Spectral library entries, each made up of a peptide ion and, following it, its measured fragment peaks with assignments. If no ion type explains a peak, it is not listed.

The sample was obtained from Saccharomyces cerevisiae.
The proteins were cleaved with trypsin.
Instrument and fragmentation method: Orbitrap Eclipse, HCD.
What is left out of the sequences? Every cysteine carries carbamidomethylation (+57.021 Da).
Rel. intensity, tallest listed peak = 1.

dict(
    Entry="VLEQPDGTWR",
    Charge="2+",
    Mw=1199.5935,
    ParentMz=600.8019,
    moz=[175.1183, 185.1636, 213.1586, 240.0965, 243.1335, 258.1069, 342.2010, 366.1751, 421.2002, 519.2652, 634.2919, 731.3449, 842.3809, 859.4033, 970.4377, 988.4443, 1101.5198],
    abundance=[0.04, 0.36, 0.28, 0.13, 0.07, 0.08, 0.07, 0.15, 0.07, 0.19, 0.06, 1.00, 0.09, 0.20, 0.05, 0.40, 0.05],
    ann=["y1", "a2", "b2", "EQ-H2O internal", "LE internal", "EQ internal", "b3", "y6++", "y7-H2O++", "y4", "y5", "y6", "y7-NH3", "y7", "y8-H2O", "y8", "y9"]
)
Posterior probability: 99%

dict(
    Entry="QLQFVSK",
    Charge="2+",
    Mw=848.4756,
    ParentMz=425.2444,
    moz=[214.1542, 216.1337, 224.1391, 234.1441, 242.1488, 295.6692, 333.2118, 352.1954, 353.1820, 375.2007, 416.2385, 480.2798, 499.2648, 591.3096, 598.3297, 608.3343],
    abundance=[0.24, 0.21, 0.17, 1.00, 0.16, 0.10, 0.28, 0.25, 0.53, 0.11, 0.59, 0.43, 0.36, 0.41, 0.16, 0.26],
    ann=["a2", "y2-H2O", "b2-H2O", "y2", "b2", "y5-H2O++", "y3", "b3-H2O", "b3-NH3", "QFV internal", "precursor-H2O++", "y4", "b4-H2O", "y5-NH3", "b5-H2O", "y5"]
)
Posterior probability: 95%

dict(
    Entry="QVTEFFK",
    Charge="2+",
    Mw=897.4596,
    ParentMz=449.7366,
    moz=[183.1109, 200.1373, 201.1218, 203.1006, 210.1217, 211.1063, 231.0952, 294.1785, 312.1519, 440.2099, 440.7279, 552.2827, 570.2861, 587.2773, 653.3419, 671.3329, 734.3458],
    abundance=[0.96, 0.33, 0.10, 0.12, 0.22, 0.12, 0.40, 0.56, 0.19, 0.35, 0.83, 0.30, 0.43, 0.45, 0.52, 1.00, 0.10],
    ann=["VT-H2O internal", "a2", "VT internal", "TE-CO internal", "b2-H2O", "b2-NH3", "TE internal", "y2", "b3-NH3", "b4-H2O", "precursor-H2O++", "y4-H2O", "y4", "b5-H2O", "y5-H2O", "y5", "b6-H2O"]
)
Posterior probability: 90%

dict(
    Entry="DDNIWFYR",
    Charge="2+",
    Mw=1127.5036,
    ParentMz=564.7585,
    moz=[175.1183, 231.0607, 338.1827, 345.1028, 485.2494, 671.3287, 784.4113],
    abundance=[0.11, 0.12, 0.09, 0.27, 0.39, 1.00, 0.15],
    ann=["y1", "b2", "y2", "b3", "y3", "y4", "y5"]
)
Posterior probability: 99%

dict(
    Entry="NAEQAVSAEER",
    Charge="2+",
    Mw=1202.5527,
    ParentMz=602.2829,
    moz=[158.0917, 169.0601, 175.1175, 186.0864, 201.0862, 240.0967, 258.1069, 298.1029, 304.1598, 311.1344, 315.1291, 329.1444, 433.2022, 436.2147, 443.1870, 497.2019, 504.2415, 514.2255, 591.2720, 690.3395, 761.3779, 872.4078, 889.4343, 1000.4642, 1018.4764],
    abundance=[0.28, 0.24, 0.08, 0.46, 0.07, 0.12, 0.09, 0.07, 0.14, 0.10, 0.35, 0.10, 0.06, 0.08, 0.08, 0.07, 0.20, 0.13, 0.99, 0.73, 1.00, 0.18, 0.79, 0.12, 0.54],
    ann=["a2", "b2-NH3", "y1", "b2", "AE internal", "EQ-H2O internal", "EQ internal", "b3-NH3", "y2", "AEQ-H2O internal", "b3", "AEQ internal", "y3", "y8-H2O++", "b4", "b5-NH3", "y4", "b5", "y5", "y6", "y7", "y8-NH3", "y8", "y9-H2O", "y9"]
)
Posterior probability: 99%